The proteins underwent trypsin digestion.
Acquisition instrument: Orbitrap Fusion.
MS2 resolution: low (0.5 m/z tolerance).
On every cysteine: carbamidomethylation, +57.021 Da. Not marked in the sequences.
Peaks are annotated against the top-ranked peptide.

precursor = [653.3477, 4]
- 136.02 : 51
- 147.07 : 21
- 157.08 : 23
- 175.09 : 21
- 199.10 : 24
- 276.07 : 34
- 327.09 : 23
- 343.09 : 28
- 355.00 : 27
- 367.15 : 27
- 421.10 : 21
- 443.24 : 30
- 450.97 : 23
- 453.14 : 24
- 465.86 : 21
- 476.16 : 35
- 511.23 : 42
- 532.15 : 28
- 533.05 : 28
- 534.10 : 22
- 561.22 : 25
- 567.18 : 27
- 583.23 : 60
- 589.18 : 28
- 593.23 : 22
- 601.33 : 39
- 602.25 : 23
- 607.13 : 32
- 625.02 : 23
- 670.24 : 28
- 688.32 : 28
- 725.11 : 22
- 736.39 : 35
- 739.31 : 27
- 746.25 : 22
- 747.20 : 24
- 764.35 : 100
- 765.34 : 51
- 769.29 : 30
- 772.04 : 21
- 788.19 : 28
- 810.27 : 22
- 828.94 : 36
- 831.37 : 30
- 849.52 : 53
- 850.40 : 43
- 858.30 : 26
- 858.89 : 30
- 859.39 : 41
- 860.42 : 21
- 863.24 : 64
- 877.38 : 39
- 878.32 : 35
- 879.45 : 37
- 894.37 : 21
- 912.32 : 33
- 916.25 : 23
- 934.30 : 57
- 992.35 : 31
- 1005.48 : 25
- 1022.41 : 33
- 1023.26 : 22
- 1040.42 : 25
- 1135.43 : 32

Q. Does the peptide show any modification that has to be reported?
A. No reportable modification.

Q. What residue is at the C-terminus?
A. Lysine [K].

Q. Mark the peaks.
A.
136.02	imm Y
147.07	y1
276.07	y2
567.18	b9++
583.23	b5-H2O
601.33	b5 or b15+++
625.02	y11++
739.31	y13++
746.25	b6-H2O
764.35	b6
765.34	b6 isotope
859.39	b7-H2O
877.38	b7
1005.48	b8 or y17++
1022.41	y9
1023.26	y9 isotope
1135.43	y10

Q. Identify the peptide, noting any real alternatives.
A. {"RPFVTYIQQQTLIGRPFSSDEK": "99%"}

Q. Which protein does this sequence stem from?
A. Monooxygenase, FAD-binding (Tery_3678, Q10YD5), residues 447 to 468.

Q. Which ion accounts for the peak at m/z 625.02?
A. m/z 625.02 corresponds to y11++, i.e. the last 11 residues (LIGRPFSSDEK), charge 2+.

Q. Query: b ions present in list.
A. b6, b7 and b9.

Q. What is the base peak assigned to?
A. That's b6 at m/z 764.35, in other words the first 6 residues (RPFVTY), charge 1+.